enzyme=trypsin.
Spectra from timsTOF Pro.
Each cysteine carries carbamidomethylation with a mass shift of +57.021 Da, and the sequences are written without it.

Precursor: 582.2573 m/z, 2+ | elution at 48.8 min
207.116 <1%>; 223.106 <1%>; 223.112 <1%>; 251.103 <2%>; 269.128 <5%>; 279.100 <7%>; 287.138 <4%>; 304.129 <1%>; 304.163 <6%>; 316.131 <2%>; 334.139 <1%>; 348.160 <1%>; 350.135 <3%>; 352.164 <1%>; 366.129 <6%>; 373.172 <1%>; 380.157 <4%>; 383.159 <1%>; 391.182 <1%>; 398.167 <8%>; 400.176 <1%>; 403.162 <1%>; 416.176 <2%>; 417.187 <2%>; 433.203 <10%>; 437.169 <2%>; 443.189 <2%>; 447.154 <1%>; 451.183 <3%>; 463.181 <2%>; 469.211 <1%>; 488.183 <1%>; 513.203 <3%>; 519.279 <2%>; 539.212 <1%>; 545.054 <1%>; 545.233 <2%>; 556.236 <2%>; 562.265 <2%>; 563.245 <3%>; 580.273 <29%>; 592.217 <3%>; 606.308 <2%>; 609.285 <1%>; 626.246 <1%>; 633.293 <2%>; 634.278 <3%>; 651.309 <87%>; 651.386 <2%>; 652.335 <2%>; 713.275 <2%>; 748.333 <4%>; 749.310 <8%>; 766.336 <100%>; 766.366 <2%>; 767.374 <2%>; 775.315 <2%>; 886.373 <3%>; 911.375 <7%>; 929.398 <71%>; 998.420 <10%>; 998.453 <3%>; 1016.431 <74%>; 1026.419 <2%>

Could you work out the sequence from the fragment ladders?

The uncharged mass of the precursor at m/z 582.2573 (2+) is 1162.500 Da.

y series | from C-terminus | start H2O + H+ (19.018):
y2 304.163: +285.145 = a mass that would fit E + R, or V + W
y3 433.203: +129.040 = E
y4 580.273: +147.070 = F
y5 651.309: +71.036 = A
y6 766.336: +115.027 = D
y7 929.398: +163.062 = Y
y8 1016.431: +87.033 = S
Going from the last y ion to the whole peptide (MH+): 147.08 = F

Reading the b ions from the N-terminus, with a proton (1.007) as the start:
b(n) 398.167: +397.160 = a gap (residues unknown)
b(n) 513.203: +115.036 = D

These steps get as far as FSYDAFE<285.145>, leaving the gaps open.

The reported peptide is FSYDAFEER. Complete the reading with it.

ER accounts for the 285.145 gap (calc. 285.144).
The peptide's calculated mass is 1162.493 Da.

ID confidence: confident, 99%
Annotation: y2 at 304.16, y3 at 433.20, y4 at 580.27, y5 at 651.31, y6 at 766.34, y7 at 929.40, y8 at 1016.43, b3 at 398.17, b4 at 513.20, y2-NH3 at 287.14, y3-NH3 at 416.18, y4-H2O at 562.27, y4-NH3 at 563.25, y5-H2O at 633.29, y5-NH3 at 634.28, y6-H2O at 748.33, y6-NH3 at 749.31, y8-H2O at 998.42, b3-H2O at 380.16, a2 at 207.12, internal SY-CO at 223.11, internal SY at 251.10, internal DAF at 334.14, internal YDA at 350.14, internal SYD at 366.13, internal SYDA at 437.17, internal DAFE at 463.18